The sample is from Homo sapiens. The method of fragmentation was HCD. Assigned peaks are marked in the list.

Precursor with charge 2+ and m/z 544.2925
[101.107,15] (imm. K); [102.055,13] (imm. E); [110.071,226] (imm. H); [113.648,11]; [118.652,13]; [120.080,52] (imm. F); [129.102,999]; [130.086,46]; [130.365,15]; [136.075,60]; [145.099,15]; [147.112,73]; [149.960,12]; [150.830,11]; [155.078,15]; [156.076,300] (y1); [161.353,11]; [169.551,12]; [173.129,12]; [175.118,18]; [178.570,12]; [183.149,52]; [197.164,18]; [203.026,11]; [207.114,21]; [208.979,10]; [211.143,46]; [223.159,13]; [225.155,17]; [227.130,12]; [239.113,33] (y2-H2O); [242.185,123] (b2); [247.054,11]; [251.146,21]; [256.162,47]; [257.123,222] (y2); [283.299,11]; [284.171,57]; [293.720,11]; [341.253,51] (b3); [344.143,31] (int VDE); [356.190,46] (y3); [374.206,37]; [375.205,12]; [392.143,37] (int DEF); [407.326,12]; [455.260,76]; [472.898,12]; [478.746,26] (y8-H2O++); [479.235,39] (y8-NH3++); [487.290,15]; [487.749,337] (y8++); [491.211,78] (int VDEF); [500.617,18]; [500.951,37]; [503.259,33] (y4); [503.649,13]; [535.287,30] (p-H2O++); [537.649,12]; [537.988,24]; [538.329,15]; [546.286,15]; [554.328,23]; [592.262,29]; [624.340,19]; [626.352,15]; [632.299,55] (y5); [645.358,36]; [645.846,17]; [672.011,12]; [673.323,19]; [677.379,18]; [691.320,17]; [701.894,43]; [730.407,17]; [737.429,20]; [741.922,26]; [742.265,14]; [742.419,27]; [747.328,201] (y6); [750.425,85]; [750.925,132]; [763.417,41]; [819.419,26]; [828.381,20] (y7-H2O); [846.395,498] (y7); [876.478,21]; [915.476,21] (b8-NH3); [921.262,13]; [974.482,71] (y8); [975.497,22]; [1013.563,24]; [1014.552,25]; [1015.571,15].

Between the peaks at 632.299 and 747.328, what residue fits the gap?
They sit 115.029 apart, and that matches aspartate (D) (residue mass 115.027).

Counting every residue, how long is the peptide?
Length: 9 residues.

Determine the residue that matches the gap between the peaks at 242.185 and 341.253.
Difference 99.068, in line with valine (V) (residue mass 99.068).

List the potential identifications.
IKVDEFVTH, 0.99

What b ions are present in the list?
b2 and b3.